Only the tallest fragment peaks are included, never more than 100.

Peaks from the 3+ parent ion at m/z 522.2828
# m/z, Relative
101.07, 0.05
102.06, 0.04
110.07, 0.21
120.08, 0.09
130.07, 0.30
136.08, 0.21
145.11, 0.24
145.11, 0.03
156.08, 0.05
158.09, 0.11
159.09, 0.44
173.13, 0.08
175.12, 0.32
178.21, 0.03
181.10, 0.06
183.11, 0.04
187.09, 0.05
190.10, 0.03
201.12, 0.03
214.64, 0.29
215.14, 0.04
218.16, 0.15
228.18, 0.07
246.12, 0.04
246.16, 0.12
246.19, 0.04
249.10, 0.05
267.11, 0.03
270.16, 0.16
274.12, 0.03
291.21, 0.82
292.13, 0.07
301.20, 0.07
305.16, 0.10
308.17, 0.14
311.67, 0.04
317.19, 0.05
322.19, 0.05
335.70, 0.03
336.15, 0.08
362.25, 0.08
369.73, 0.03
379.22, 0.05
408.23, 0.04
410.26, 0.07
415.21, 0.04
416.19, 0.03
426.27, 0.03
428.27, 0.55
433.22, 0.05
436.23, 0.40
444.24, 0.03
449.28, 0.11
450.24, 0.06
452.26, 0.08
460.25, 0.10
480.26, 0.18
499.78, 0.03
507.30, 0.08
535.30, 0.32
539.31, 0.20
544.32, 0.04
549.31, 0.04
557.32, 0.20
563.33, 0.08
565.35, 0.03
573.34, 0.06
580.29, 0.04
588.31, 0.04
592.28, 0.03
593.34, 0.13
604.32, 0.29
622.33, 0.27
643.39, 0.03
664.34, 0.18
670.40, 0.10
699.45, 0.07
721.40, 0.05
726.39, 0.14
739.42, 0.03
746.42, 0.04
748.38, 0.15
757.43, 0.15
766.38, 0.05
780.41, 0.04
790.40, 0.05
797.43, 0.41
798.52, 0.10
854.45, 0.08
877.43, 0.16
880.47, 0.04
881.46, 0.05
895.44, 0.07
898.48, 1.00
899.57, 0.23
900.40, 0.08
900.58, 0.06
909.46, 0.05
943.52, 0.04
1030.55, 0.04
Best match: [+144.1021]-YQVSWSLEHK[+144.1021]
ID confidence: 99%
Monoisotopic mass: 1563.8289 Da; Mass error: -1.5 ppm; Bond coverage: 9 of 9; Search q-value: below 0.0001
Peak annotations: y1 = 291.21, y2 = 428.27, imm W = 159.09, b2 = 436.23, b3 = 535.30, b4-H2O = 604.32, y2++ = 214.64, b4 = 622.33, tag ion = 145.11, imm Y = 136.08, imm H = 110.07, y3 = 557.32, y3-H2O = 539.31, y3-H2O++ = 270.16, b6-H2O = 877.43, y5 = 757.43, b1 = 308.17, y4 = 670.40, internal SL-CO = 173.13, a3 = 507.30, b6 = 895.44, y2-H2O = 410.26, b5-H2O = 790.40, internal EH-H2O = 249.10, y5++ = 379.22, imm Q = 101.07, y2++ isotope = 215.14, a2 = 408.23, imm E = 102.06, y7 = 1030.55, internal SL-H2O = 183.11, y6 = 943.52, internal SW-CO = 246.12, y4++ = 335.70, internal SW = 274.12, internal EH = 267.11, y5-H2O = 739.42, internal SL = 201.12

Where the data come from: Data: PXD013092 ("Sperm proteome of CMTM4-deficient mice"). organism=Mus musculus. Recorded for this sample: material: sperm; itraq mix: Cmtm4 knockout and wild type. Protease used: trypsin. Data were collected on Q Exactive.